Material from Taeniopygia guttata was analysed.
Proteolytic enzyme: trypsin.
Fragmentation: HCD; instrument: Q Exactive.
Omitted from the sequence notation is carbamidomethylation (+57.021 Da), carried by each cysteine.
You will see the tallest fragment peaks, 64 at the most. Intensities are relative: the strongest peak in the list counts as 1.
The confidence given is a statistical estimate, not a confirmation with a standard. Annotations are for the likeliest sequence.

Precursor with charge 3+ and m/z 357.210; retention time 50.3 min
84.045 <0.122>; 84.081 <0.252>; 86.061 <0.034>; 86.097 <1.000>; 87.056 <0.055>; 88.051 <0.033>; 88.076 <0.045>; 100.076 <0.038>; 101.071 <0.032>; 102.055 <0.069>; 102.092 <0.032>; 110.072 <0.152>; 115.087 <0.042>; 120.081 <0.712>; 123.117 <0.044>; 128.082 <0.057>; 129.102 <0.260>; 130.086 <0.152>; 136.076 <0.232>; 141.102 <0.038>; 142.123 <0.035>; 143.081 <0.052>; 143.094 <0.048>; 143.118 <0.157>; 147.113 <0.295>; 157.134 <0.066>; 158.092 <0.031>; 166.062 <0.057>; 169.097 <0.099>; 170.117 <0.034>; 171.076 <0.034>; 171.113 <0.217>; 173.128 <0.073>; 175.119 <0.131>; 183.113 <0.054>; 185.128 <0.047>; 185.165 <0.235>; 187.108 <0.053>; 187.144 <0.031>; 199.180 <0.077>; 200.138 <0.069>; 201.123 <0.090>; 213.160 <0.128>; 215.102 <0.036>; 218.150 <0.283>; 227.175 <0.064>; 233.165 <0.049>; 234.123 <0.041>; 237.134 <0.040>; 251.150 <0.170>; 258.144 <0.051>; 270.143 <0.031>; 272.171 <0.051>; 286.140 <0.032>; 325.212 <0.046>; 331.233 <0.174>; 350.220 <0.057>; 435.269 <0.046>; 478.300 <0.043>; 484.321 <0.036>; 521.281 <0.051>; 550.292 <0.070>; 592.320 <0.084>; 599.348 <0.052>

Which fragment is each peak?
mz,ion
147.11,y1+
218.15,y2+
331.23,y3+
478.30,y4+
251.15,b2+
350.22,b3+
521.28,b5+
592.32,b6+
129.10,y1-H2O+
130.09,y1-NH3+
200.14,y2-H2O+
201.12,y2-NH3+
157.13,int(IA-CO)
185.13,int(IA)
237.13,int(HV)
84.08,imm. K-NH3
86.10,imm. L/I
87.06,imm. N
110.07,imm. H
120.08,imm. F

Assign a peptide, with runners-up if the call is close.
1. IHVGNAFIAK, 99%

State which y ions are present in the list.
y1, y2, y3 and y4.

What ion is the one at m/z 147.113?
The ion observed at m/z 147.113 is y1+. It represents the last residue (K), charge 1+.

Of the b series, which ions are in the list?
b2, b3, b5 and b6.